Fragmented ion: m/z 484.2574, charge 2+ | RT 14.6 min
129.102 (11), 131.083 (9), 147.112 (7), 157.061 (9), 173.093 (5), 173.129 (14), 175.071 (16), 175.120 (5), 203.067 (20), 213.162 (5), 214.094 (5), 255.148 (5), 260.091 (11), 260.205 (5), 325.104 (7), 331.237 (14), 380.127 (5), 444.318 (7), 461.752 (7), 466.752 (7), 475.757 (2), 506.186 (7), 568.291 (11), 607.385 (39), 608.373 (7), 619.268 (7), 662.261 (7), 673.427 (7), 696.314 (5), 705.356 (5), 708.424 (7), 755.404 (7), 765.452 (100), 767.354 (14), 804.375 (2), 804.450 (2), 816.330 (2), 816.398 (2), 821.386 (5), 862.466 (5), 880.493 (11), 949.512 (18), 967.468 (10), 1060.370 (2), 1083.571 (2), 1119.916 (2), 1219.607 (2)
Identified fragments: y1-H2O = 129.102 | y1 = 147.112 | a2 = 175.071 | b2 = 203.067 | b3 = 260.091 | y3 = 331.237 | y4 = 444.318 | b5-H2O = 506.186 | y5 = 607.385 | b6-H2O = 619.268 | y6 = 708.424 | y7 = 765.452 | y8-H2O = 862.466 | y8 = 880.493
Putative peptide: SDGTYIALK (very high, 99%)
Modified residues: none
Elemental formula: C43H70N10O15
Calculated mass: 966.5022 Da
Precursor error: -2.0 ppm
Share of listed intensity explained: 57%
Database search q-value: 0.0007
Neutral mass: 966.500 Da

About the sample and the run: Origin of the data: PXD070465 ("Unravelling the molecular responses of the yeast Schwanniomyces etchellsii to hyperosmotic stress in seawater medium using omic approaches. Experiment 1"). Sample details: organism: Schwanniomyces etchellsii; strain: CECT 11406; material: yeast cells. Protease: trypsin. Note that the instrument was TripleTOF 6600+.